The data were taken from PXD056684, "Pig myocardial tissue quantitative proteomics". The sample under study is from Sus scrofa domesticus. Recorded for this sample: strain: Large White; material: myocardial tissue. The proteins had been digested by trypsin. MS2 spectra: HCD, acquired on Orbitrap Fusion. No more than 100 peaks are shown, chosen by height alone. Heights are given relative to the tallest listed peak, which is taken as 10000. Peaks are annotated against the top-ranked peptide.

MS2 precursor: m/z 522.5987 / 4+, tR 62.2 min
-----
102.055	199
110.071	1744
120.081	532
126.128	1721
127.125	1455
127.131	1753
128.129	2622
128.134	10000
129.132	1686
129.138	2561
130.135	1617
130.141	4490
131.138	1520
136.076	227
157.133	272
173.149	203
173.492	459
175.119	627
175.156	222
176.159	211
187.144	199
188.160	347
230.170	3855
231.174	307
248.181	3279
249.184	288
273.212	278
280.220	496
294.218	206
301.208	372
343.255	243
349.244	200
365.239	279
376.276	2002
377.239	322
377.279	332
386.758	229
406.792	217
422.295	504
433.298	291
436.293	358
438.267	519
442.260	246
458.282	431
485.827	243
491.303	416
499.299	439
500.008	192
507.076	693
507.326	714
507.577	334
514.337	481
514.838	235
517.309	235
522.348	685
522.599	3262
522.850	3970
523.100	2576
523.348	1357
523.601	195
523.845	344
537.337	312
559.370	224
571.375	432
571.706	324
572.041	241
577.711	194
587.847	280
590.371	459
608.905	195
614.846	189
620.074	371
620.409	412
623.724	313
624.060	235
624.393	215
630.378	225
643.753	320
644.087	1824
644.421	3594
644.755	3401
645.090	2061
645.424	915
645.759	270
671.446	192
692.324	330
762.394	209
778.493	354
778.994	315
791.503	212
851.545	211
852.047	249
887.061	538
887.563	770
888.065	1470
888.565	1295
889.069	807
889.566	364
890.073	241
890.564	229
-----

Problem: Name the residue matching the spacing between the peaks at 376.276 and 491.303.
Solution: The residue mass of aspartate (D) is 115.027, which matches the gap of 115.027.

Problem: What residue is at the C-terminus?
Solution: Lysine, symbol K.

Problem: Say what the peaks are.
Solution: [(376.276, "y1 +K(tmt)"), (491.303, "y2 +D"), (590.371, "y3 +V"), (559.370, "y6^2 +GIK(tmt)"), (608.905, "y7^2 +V"), (301.208, "b1 +(tmt)-A"), (386.758, "b4^2 +K(tmt)GG"), (436.293, "b5^2 +V"), (485.827, "b6^2 +V"), (514.337, "b7^2 +G"), (500.008, "b9^3 +IK(tmt)"), (571.375, "b11^3 +VD"), (349.244, "b3-H2O^2"), (273.212, "a1"), (522.599, "prec^4"), (230.170, "tag ion"), (126.128, "tag reporter"), (127.125, "tag reporter"), (127.131, "tag reporter"), (128.129, "tag reporter"), (128.134, "tag reporter"), (129.132, "tag reporter"), (129.138, "tag reporter"), (130.135, "tag reporter"), (130.141, "tag reporter"), (131.138, "tag reporter"), (231.174, "tag ion M+1"), (377.279, "y1 M+1"), (514.838, "b7^2 M+1"), (522.850, "prec^4 M+1"), (523.100, "prec^4 M+2"), (523.348, "prec^4 M+3"), (571.706, "b11^3 M+1"), (572.041, "b11^3 M+2")]

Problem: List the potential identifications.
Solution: (tmt)-AK(tmt)GGVVGIK(tmt)VDK(tmt)
Reliability: 0.99

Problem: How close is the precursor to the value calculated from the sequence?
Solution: Error in ppm: +0.4 (calculated m/z 522.5985).